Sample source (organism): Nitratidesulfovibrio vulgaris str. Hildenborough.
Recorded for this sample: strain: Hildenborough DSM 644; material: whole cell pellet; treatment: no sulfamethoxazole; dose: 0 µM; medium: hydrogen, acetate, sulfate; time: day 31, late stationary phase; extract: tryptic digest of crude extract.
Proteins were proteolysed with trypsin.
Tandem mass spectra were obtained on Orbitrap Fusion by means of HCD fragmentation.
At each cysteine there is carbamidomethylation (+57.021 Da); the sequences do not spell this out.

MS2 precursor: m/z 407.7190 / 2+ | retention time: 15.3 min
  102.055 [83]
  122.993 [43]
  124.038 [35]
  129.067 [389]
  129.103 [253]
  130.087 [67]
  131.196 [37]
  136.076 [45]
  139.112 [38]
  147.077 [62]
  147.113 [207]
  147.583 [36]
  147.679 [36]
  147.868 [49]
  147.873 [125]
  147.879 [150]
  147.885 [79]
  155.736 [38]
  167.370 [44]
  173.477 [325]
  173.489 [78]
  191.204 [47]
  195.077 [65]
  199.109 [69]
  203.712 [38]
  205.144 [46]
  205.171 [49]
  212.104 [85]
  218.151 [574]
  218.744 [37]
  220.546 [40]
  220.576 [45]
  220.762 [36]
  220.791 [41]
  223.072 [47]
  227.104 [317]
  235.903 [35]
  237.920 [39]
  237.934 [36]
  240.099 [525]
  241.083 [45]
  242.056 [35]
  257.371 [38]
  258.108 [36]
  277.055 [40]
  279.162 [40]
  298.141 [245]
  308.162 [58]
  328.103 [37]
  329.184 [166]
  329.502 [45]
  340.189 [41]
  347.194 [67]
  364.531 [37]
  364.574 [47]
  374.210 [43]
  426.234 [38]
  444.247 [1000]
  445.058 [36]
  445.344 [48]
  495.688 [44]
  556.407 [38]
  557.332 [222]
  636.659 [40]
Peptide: EQLPEAK
ID confidence: 99%
Not ruled out: none
PTMs: none; Theoretical neutral mass: 813.4232 Da; Precursor mass error: +0.3 ppm; Intensity explained: 58%; Bond coverage: 5 of 6; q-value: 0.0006; Taxon: Nitratidesulfovibrio vulgaris; Observed mass: 813.423 Da
Interpreted peaks: 147.113 -> y1, 218.151 -> y2, 347.194 -> y3, 444.247 -> y4, 557.332 -> y5, 258.108 -> b2, 129.103 -> y1-H2O, 130.087 -> y1-NH3, 329.184 -> y3-H2O, 426.234 -> y4-H2O, 240.099 -> b2-H2O, 241.083 -> b2-NH3, 102.055 -> a1, 199.109 -> internal PE-CO, 227.104 -> internal PE, 298.141 -> internal PEA, 340.189 -> internal LPE